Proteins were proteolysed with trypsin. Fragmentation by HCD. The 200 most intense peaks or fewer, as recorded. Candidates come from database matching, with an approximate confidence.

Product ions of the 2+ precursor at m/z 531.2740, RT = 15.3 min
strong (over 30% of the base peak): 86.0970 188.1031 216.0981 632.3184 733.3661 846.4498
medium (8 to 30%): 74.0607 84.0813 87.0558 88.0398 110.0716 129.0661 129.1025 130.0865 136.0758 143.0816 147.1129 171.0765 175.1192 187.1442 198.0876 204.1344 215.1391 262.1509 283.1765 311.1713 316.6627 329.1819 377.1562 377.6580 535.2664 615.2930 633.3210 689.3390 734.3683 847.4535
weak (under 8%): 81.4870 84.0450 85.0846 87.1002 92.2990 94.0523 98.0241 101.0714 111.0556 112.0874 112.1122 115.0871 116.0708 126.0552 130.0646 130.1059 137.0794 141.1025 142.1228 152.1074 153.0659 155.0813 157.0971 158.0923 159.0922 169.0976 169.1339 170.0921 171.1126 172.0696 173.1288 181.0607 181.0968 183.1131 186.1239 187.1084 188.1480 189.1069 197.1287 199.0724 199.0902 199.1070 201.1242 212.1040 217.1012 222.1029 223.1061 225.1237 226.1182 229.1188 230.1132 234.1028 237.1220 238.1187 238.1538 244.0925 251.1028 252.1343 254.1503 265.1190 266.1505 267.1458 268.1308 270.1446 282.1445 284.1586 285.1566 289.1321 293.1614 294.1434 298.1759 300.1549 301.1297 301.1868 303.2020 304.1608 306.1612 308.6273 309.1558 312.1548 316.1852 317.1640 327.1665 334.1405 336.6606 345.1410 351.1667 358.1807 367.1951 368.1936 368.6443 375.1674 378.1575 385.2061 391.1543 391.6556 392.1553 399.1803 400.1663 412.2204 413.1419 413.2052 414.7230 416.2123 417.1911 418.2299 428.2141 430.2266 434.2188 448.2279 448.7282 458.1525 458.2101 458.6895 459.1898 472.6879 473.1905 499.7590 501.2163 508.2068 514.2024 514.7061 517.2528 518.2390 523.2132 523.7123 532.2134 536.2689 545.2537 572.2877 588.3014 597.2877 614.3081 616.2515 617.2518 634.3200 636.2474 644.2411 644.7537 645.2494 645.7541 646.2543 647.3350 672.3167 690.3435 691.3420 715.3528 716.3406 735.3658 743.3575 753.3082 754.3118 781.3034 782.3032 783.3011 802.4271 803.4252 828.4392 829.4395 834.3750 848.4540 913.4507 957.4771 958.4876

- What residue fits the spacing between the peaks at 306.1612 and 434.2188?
  Measured gap 128.0576 versus residue mass 128.0586: a match to glutamine (Q).

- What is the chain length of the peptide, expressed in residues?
  Its length is 9 residues.

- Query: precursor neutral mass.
  (m/z − 1.00728) × 2 = 1060.533 Da.

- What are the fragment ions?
  m/z 175.1192: y1
m/z 306.1612: y2
m/z 434.2188: y3
m/z 535.2664: y4
m/z 632.3184: y5
m/z 316.6627: y5^2+
m/z 733.3661: y6
m/z 846.4498: y7
m/z 216.0981: b2
m/z 329.1819: b3
m/z 430.2266: b4
m/z 158.0923: y1-NH3
m/z 289.1321: y2-NH3
m/z 417.1911: y3-NH3
m/z 517.2528: y4-H2O
m/z 518.2390: y4-NH3
m/z 614.3081: y5-H2O
m/z 615.2930: y5-NH3
m/z 715.3528: y6-H2O
m/z 716.3406: y6-NH3
m/z 358.1807: y6-H2O^2+
m/z 828.4392: y7-H2O
m/z 414.7230: y7-H2O^2+
m/z 198.0876: b2-H2O
m/z 199.0724: b2-NH3
m/z 311.1713: b3-H2O
m/z 312.1548: b3-NH3
m/z 412.2204: b4-H2O
m/z 413.2052: b4-NH3
m/z 87.0558: a1
m/z 188.1031: a2
m/z 301.1868: a3
m/z 171.1126: int TP-CO
m/z 181.0968: int TP-H2O
m/z 187.1442: int TL-CO
m/z 197.1287: int TL-H2O
m/z 199.1070: int TP
m/z 212.1040: int TQ-H2O
m/z 215.1391: int TL
m/z 230.1132: int TQ
m/z 282.1445: int TPT-H2O
m/z 298.1759: int TLT-H2O
m/z 300.1549: int TPT
m/z 309.1558: int PTQ-H2O
m/z 316.1852: int TLT
m/z 327.1665: int PTQ
m/z 428.2141: int TPTQ
m/z 458.2101: int PTQM
m/z 74.0607: imm T
m/z 84.0450: imm Q-NH3
m/z 86.0970: imm L/I
m/z 101.0714: imm Q
m/z 112.0874: imm R-NH3
m/z 87.1002: imm L/I iso1
m/z 188.1480: int TL-CO iso1
m/z 189.1069: a2 iso1
m/z 199.0902: b2-H2O iso1
m/z 217.1012: b2 iso1
m/z 317.1640: y5^2+ iso1
m/z 536.2689: y4 iso1
m/z 633.3210: y5 iso1
m/z 634.3200: y5 iso2
m/z 734.3683: y6 iso1
m/z 735.3658: y6 iso2
m/z 829.4395: y7-H2O iso1
m/z 847.4535: y7 iso1
m/z 848.4540: y7 iso2

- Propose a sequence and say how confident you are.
  NTLTPTQMR 0.99

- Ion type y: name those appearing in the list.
  y1, y2, y3, y4, y5, y6 and y7.

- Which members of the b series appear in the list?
  b2, b3 and b4.